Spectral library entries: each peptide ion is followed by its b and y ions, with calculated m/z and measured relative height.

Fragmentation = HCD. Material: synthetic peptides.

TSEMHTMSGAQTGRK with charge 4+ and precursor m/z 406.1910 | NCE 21
'507.5697' '100' [y14(3+)]
'478.5590' '33' [y13(3+)]
'435.5448' '13' [y12(3+)]
'189.0870' '12' [b2]
'518.7639' '10' [y10(2+)]
'461.2831' '10' [y4]
'402.7198' '9' [y8(2+)]
'587.2933' '7' [y11(2+)]
'391.8646' '6' [y11(3+)]
'468.2400' '6' [y9(2+)]
'589.3416' '4' [y5]
'652.8135' '3' [y12(2+)]
'360.2354' '3' [y3]
'359.2037' '2' [y7(2+)]
'295.1745' '2' [y5(2+)]
'231.1452' '2' [y4(2+)]
'293.6181' '1' [b5(2+)]
'330.6930' '1' [y6(2+)]
'804.4323' '1' [y8]
'586.2289' '1' [b5]
'962.3706' '1' [b9]
'660.3787' '1' [y6]
'344.1420' '1' [b6(2+)]
'147.1128' '1' [y1]

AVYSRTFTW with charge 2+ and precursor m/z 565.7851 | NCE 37
'960.4574' '100' [y7]
'797.3940' '39' [y6]
'205.0972' '26' [y1]
'171.1128' '16' [b2]
'306.1448' '16' [y2]
'825.4254' '6' [b7]
'926.4730' '6' [b8]
'710.3621' '6' [y5]
'577.3093' '5' [b5]
'678.3569' '4' [b6]
'1059.5258' '3' [y8]
'334.1761' '1' [b3]
'289.1583' '1' [b5(2+)]
'453.2133' '1' [y3]
'530.2665' '1' [y8(2+)]

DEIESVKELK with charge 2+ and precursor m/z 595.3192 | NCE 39
'245.0768' '100' [b2]
'832.4775' '35' [y7]
'703.4349' '30' [y6]
'260.1969' '22' [y2]
'147.1128' '21' [y1]
'517.3344' '20' [y4]
'389.2395' '14' [y3]
'945.5615' '12' [y8]
'358.1609' '10' [b3]
'616.4028' '8' [y5]
'473.2844' '4' [y8(2+)]
'930.4415' '3' [b8]
'487.2035' '3' [b4]
'416.7424' '2' [y7(2+)]
'352.2211' '2' [y6(2+)]
'537.8057' '1' [y9(2+)]

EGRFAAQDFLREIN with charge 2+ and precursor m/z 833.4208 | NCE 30
'875.4006' '100' [b8]
'791.4410' '99' [y6]
'768.8995' '74' [y13(2+)]
'767.3940' '67' [b13(2+)]
'710.8521' '64' [b12(2+)]
'760.3737' '42' [b7]
'646.3307' '36' [b11(2+)]
'343.1725' '17' [b3]
'133.0608' '13' [y1]
'906.4680' '12' [y7]
'1323.6692' '12' [y11]
'1034.5265' '11' [y8]
'1105.5636' '10' [y9]
'531.2885' '10' [y4]
'1022.4690' '8' [b9]
'740.3888' '8' [y12(2+)]
'1176.6007' '8' [y10]
'1135.5531' '6' [b10]

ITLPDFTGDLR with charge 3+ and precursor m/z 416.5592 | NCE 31
'288.2030' '100' [y2]
'175.1190' '36' [y1]
'215.1390' '21' [b2]
'460.2514' '5' [y4]
'561.2991' '4' [y5]
'708.3675' '3' [y6]
'517.2693' '2' [y9(2+)]
'823.3945' '2' [y7]

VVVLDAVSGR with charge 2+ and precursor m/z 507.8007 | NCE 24
'816.4574' '100' [y8]
'199.1441' '72' [b2]
'717.3890' '62' [y7]
'604.3049' '61' [y6]
'298.2125' '34' [b3]
'489.2780' '17' [y5]
'408.7323' '14' [y8(2+)]
'418.2408' '11' [y4]
'319.1725' '10' [y3]
'411.2966' '5' [b4]
'915.5258' '5' [y9]
'597.3607' '4' [b6]
'526.3235' '3' [b5]
'232.1404' '3' [y2]
'458.2665' '2' [y9(2+)]
'359.1981' '1' [y7(2+)]
'696.4291' '1' [b7]
'175.1190' '1' [y1]
'783.4611' '1' [b8]

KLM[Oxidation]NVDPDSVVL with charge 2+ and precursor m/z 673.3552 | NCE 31
'717.3600' '100' [b6]
'1115.5402' '88' [b10]
'1016.4717' '83' [b9]
'231.1703' '62' [y2]
'602.3331' '26' [b5]
'929.4397' '21' [b8]
'508.7395' '17' [b9(2+)]
'132.1019' '11' [y1]
'389.2217' '5' [b3]
'503.2646' '4' [b4]
'1214.6085' '4' [b11]
'465.2235' '3' [b8(2+)]
'629.3505' '3' [y6]
'558.2737' '2' [b10(2+)]

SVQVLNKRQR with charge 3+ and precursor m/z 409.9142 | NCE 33
'521.3174' '100' [y8(2+)]
'457.2881' '30' [y7(2+)]
'407.7539' '15' [y6(2+)]
'175.1190' '11' [y1]
'187.1077' '8' [b2]
'351.2119' '4' [y5(2+)]
'570.8516' '3' [y9(2+)]
'303.1775' '3' [y2]
'814.5006' '2' [y6]
'315.1663' '2' [b3]
'294.1904' '2' [y4(2+)]
'701.4165' '1' [y5]
'587.3736' '1' [y4]
'527.3118' '1' [b9(2+)]
'459.2786' '1' [y3]

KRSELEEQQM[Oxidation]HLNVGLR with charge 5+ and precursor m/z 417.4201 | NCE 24
'345.2245' '100' [y3]
'547.2667' '58' [b13(3+)]
'288.2030' '37' [y2]
'436.7273' '21' [b7(2+)]
'478.2607' '18' [y8(2+)]
'175.1190' '16' [y1]
'372.2060' '14' [b6(2+)]
'509.2524' '14' [b12(3+)]
'500.7565' '13' [b8(2+)]
'444.2929' '8' [y4]
'307.6847' '6' [b5(2+)]
'471.5577' '5' [b11(3+)]
'558.3358' '4' [y5]
'706.8330' '4' [b11(2+)]
'222.6501' '4' [y4(2+)]
'173.1159' '4' [y3(2+)]
'743.4046' '3' [b6]
'671.4199' '3' [y6]
'614.3621' '3' [b5]
'820.3965' '2' [b13(2+)]
'580.2896' '2' [b14(3+)]
'144.6051' '2' [y2(2+)]
'361.8625' '2' [y9(3+)]
'571.2859' '1' [y14(3+)]
'808.4788' '1' [y7]
'564.7858' '1' [b9(2+)]
'251.1426' '1' [b4(2+)]
'334.1735' '1' [b8(3+)]
'638.3035' '1' [b10(2+)]
'763.3750' '1' [b12(2+)]
'872.4472' '1' [b7]

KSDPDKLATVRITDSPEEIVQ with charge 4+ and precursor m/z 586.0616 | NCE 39
'147.0764' '100' [y1]
'814.4361' '29' [b15(2+)]
'927.4838' '20' [b17(2+)]
'331.1612' '17' [b3]
'992.0051' '17' [b18(2+)]
'246.1448' '16' [y2]
'770.9201' '12' [b14(2+)]
'543.2409' '4' [b5]
'713.4066' '4' [b13(2+)]
'600.3351' '3' [y16(3+)]
'606.3408' '2' [b11(2+)]
'575.6441' '2' [b16(3+)]
'1211.6743' '1' [b11]
'216.1343' '1' [b2]

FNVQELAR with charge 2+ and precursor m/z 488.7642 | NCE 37
'616.3413' '100' [y5]
'715.4097' '94' [y6]
'262.1186' '89' [b2]
'488.2827' '69' [y4]
'175.1190' '46' [y1]
'359.2401' '40' [y3]
'829.4526' '38' [y7]
'246.1561' '22' [y2]
'361.1870' '11' [b3]

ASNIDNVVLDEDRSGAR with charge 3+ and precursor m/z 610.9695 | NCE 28
'723.3526' '100' [y13(2+)]
'779.8947' '31' [y14(2+)]
'559.2834' '28' [y10(2+)]
'665.8391' '28' [y12(2+)]
'836.9161' '27' [y15(2+)]
'608.8177' '12' [y11(2+)]
'273.1194' '10' [b3]
'509.7492' '9' [y9(2+)]
'159.0764' '5' [b2]
'880.4321' '5' [y16(2+)]
'395.6937' '5' [y7(2+)]
'828.8948' '3' [b16(2+)]
'714.3417' '3' [b7]
'453.2072' '3' [y8(2+)]
'386.2034' '3' [b4]
'546.3107' '2' [y5]
'273.6590' '1' [y5(2+)]
'331.1725' '1' [y6(2+)]
'790.3802' '1' [y7]
'501.2303' '1' [b5]
'175.1190' '1' [y1]
'615.2733' '1' [b6]
'390.2096' '1' [y4]
'661.3376' '1' [y6]
'793.3763' '1' [b15(2+)]
'303.1775' '1' [y3]

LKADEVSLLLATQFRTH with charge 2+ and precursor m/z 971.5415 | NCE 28
'156.0768' '100' [y1]
'1286.7216' '89' [y11]
'973.5214' '79' [y8]
'860.4373' '72' [y7]
'789.4002' '61' [y6]
'1086.6055' '59' [y9]
'656.3614' '40' [b6]
'969.5615' '39' [b9]
'850.9520' '37' [y15(2+)]
'1082.6456' '32' [b10]
'856.4775' '30' [b8]
'1199.6896' '29' [y10]
'894.0067' '23' [b16(2+)]
'560.2939' '22' [y4]
'242.1863' '19' [b2]
'1385.7899' '18' [y12]
'428.2504' '17' [b4]
'1514.8325' '17' [y13]